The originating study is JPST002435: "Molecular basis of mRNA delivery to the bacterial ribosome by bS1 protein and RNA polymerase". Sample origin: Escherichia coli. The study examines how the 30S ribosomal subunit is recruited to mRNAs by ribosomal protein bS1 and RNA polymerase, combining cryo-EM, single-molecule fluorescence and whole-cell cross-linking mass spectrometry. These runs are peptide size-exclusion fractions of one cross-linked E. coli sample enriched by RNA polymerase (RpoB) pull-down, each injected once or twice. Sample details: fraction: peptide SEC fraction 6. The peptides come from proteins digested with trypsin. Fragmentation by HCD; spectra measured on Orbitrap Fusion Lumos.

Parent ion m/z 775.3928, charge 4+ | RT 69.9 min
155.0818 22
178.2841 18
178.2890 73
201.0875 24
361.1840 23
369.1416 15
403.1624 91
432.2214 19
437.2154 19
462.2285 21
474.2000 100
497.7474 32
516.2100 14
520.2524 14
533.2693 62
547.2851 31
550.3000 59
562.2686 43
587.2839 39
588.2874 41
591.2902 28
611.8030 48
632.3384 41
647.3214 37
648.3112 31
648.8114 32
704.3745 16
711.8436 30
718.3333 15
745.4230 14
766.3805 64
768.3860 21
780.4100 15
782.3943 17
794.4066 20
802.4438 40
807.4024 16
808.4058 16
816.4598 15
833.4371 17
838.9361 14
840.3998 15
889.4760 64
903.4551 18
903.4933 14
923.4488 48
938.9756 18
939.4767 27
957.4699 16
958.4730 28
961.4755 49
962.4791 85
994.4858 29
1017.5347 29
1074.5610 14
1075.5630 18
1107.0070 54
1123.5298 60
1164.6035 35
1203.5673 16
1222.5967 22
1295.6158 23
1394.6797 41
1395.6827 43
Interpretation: HE(me)IISEAEAEVAEIQE(me)QFQSGLVTAGER [uncertain, 40%]; or HEIISE(me)AEAEVAEIQE(me)QFQSGLVTAGER [uncertain, 40%]
The fragments leave the site open.
What each peak is (top candidate):
361.1840: y3
432.2214: y4
462.2285: b8 2+
497.7474: b9 2+
533.2693: y5
562.2686: b10 2+
611.8030: b11 2+
632.3384: y6
647.3214: b12 2+
711.8436: b13 2+
745.4230: y7
768.3860: b14 2+
782.3943: y14 2+
794.4066: b7
802.4438: y8
838.9361: y15 2+
889.4760: y9
903.4551: y16 2+
923.4488: b8
938.9756: y17 2+
939.4767: y17 2+ iso1
994.4858: b9
1017.5347: y10
1123.5298: b10
1164.6035: y11
1222.5967: b11